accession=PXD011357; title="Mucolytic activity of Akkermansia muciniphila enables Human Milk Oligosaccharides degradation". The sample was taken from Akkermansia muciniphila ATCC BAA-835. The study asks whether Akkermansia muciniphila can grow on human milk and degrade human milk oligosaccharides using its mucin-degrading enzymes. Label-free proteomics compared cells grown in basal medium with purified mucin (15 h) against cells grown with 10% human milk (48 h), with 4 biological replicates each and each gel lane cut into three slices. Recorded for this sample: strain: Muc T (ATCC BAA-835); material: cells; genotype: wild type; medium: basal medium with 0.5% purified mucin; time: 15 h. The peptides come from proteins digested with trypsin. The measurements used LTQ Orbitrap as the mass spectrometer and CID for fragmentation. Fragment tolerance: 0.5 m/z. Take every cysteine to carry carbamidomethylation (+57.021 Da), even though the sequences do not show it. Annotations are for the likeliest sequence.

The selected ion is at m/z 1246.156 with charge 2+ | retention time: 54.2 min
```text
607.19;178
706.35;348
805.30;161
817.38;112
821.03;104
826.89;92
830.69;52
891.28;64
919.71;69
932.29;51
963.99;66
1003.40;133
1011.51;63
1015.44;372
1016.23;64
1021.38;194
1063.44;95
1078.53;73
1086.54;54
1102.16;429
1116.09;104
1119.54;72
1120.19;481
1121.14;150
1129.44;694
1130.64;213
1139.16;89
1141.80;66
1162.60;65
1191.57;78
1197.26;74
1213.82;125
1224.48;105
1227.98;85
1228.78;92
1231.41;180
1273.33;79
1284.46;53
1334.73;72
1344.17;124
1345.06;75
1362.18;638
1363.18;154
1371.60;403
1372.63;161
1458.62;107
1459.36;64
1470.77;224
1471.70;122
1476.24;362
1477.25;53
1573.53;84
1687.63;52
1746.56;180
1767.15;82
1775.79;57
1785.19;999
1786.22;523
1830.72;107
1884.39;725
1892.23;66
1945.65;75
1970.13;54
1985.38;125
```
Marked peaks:
ion	m/z
y5	607.19
y6	706.35
y7	805.30
b7	821.03
y15-H2O 2+	826.89
b8-NH3	891.28
b9-H2O	1003.40
y9	1015.44
b9	1021.38
y20 2+	1116.09
b10	1120.19
b10 M+1	1121.14
y10	1129.44
y10 M+1	1130.64
y11-H2O	1224.48
b11-H2O	1231.41
a12	1334.73
y12	1371.60
y12 M+1	1372.63
b13-H2O	1458.62
y13	1470.77
y13 M+1	1471.70
b14	1573.53
y16	1830.72
ID: LFTALDCSLVEINPLVVTTDDR
Match confidence: 90%
PTMs: only the fixed ones | Calculated monoisotopic mass: 2490.2676 Da | Cleavages seen: 11 of 21 | From protein: Succinate--CoA ligase [ADP-forming] subunit beta (sucC, B2UMH5) | Protein positions: 194-215 | Organism: Akkermansia muciniphila